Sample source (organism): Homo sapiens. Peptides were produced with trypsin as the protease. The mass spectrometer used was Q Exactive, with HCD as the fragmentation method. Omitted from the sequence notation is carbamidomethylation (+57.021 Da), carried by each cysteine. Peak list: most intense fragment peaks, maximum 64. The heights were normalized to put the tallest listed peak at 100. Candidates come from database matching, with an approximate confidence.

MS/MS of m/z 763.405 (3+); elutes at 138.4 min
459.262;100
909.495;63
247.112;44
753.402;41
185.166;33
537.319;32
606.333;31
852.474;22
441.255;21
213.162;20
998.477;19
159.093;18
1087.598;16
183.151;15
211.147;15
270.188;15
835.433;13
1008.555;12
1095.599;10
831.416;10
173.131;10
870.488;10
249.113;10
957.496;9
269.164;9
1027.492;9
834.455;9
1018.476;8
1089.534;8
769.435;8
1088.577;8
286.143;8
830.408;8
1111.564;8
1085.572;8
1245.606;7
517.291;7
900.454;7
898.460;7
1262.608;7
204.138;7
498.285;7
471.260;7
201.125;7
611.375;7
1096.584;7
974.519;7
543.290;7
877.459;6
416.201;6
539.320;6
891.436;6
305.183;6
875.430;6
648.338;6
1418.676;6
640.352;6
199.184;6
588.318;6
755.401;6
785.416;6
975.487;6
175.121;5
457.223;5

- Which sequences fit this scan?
  VIGIDLGTTYCSVGVFFPGTGK (high)

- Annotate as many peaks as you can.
  a(2) (185.166), y(2) (204.138), b(2) (213.162), b(3) (270.188), internal-GID (286.143), y(3) (305.183), y(5)-18 (441.255), y(5) (459.262), b(5) (498.285), y(6)-18 (588.318), y(6) (606.333), b(6) (611.375), y(7) (753.402), b(8) (769.435), y(16)-18(2+) (830.408), y(8)-18 (834.455), y(8)-17 (835.433), y(8) (852.474), b(9) (870.488), y(9) (909.495), y(10) (1008.555), y(11) (1095.599), b(12)-18 (1262.608), y(13) (1418.676)

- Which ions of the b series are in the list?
  b2, b3, b5, b6, b8 and b9.

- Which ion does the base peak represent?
  The ion observed at m/z 459.262 is y(5). It represents the last 5 residues (PGTGK), charge 1+.

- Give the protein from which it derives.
  Heat shock 70 kDa protein 13 (HSPA13, P48723), residues 33 to 54.

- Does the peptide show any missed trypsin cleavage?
  No.